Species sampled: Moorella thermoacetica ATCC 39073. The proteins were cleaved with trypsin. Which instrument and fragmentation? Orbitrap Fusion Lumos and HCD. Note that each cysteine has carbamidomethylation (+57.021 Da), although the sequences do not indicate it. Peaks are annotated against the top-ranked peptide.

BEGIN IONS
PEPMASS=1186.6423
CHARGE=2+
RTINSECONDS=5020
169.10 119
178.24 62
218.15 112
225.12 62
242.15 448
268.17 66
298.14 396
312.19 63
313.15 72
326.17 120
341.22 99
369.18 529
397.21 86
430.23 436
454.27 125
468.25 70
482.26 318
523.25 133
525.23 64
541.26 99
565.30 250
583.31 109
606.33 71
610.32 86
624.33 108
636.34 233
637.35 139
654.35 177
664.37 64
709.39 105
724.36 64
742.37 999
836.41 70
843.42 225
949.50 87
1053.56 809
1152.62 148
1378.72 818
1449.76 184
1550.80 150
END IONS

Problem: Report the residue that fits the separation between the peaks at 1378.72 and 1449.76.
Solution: The peaks are 71.04 apart, matching alanine (A) with residue mass 71.04.

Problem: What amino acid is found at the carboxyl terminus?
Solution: Lysine (K)

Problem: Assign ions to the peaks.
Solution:
y2 218.15
y4 430.23
y7 742.37
y8 843.42
y10 1053.56
y11 1152.62
y13 1378.72
y14 1449.76
y15 1550.80
b2 242.15
b3 341.22
b7 709.39
y5-NH3 541.26
y7-H2O 724.36
b2-NH3 225.12
internal PA 169.10
internal VPA 268.17
internal PAE 298.14
internal PLT 312.19
internal PSQ 313.15
internal PEV 326.17
internal PAEA 369.18
internal VPAE 397.21
internal PAEAL 482.26
internal PAEALT 583.31
internal PLTPSQ 624.33

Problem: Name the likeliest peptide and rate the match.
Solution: IQVPAEALTAPEVPLTPSQPDAK (confident)

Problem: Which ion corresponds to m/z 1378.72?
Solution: That's y13 at m/z 1378.72, in other words the last 13 residues (PEVPLTPSQPDAK), charge 1+.

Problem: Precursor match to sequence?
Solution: Against the calculated m/z of 1186.6390, the error is +2.8 ppm.